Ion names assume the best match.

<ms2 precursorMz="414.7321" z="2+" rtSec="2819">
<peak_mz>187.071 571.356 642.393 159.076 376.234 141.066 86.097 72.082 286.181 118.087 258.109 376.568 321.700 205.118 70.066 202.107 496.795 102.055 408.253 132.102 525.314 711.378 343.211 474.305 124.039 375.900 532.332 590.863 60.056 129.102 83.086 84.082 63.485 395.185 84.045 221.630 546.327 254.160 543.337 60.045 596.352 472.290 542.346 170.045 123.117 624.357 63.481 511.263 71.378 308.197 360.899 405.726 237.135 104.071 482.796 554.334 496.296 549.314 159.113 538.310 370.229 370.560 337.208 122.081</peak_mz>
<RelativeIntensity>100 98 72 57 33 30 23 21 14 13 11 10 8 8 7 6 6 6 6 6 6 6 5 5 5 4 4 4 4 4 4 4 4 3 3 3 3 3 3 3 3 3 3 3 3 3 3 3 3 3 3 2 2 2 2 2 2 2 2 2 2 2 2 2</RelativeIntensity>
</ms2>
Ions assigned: y(1) +V 118.087 | y(2) +S 205.118 | y(4) +RI 474.305 | y(5) +P 571.356 | y(5)²⁺ 286.181 | y(6) +A 642.393 | y(6)²⁺ 321.700 | b(2) +GE 187.071 | b(3) +A 258.109 | b(5) +PR 511.263 | b(7) +IS 711.378 | y(5)-NH3 554.334 | a(2) 159.076 | precursor-H2O²⁺ 405.726 | int(PR) 254.160 | immonium S 60.045 | immonium P 70.066 | immonium V 72.082 | immonium E-H2O 84.045 | immonium L/I 86.097 | immonium E 102.055
Leading candidate: GEAPRISV, 99%
Mods: none
Monoisotopic mass: 827.4501 Da
Precursor error: -0.6 ppm
Explained intensity: 69%
Cleavages seen: 6 of 7
Protein match: Eukaryotic translation initiation factor 3 subunit B (EIF3B, P55884)
Order not shown by the fragments: G1-E2

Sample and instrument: Sample organism: Homo sapiens. HLA class I peptides immunopurified from 1x10^9 cells with W6/32 antibody, eluted with 1% TFA, 5 kDa filtered; Reprosil C18-Aqua capillary column, 180 min 7-40% acetonitrile gradient, Q Exactive Plus data-dependent MS/MS. The sample: strain: HMy2.C1R transfected with HLA-B*40:02; material: B lymphoblastoid cells; extract: HLA class I-bound peptides (W6/32 immunoaffinity, acid elution). The spectra come from peptides that were not subjected to protease digestion. Peptides were fragmented with HCD.